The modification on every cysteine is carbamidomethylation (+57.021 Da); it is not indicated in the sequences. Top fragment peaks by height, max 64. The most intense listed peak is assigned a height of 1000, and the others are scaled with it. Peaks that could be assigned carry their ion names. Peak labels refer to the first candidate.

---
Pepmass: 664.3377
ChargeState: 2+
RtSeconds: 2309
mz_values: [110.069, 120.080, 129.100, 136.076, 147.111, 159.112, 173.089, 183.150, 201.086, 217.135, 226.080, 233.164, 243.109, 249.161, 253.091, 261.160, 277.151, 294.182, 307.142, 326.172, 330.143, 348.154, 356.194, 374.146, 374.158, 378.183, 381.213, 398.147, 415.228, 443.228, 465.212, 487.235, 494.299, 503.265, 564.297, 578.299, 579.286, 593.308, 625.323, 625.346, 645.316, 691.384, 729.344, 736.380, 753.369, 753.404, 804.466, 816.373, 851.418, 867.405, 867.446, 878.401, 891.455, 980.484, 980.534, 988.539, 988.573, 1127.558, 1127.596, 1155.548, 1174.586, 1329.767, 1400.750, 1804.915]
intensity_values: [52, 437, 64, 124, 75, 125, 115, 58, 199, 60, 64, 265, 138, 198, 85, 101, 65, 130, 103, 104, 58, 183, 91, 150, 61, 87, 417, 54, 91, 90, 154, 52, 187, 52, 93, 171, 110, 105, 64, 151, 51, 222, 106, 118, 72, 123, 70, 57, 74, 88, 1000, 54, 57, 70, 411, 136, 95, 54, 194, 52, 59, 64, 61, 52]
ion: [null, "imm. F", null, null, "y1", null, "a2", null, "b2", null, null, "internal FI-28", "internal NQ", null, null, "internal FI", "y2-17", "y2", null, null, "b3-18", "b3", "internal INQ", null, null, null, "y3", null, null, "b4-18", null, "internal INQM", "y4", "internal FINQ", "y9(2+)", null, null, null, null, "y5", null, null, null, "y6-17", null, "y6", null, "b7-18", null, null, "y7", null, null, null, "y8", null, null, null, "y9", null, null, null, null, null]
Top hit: EAFINQMISFK, probability 99%
Matched intensity: 58% | Bond coverage: 9 of 10 | From protein: UTP--glucose-1-phosphate uridylyltransferase (UGP2_1, A0A095AMB5) | Location: 40-50 | Organism: Schistosoma haematobium | Observed mass: 1326.661 Da | Order not fixed by the main ion series: E1-A2

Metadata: Biological source: Schistosoma haematobium. Conditions of this sample: strain: Egyptian strain. The digestion used trypsin. Acquisition was done on TripleTOF 5600.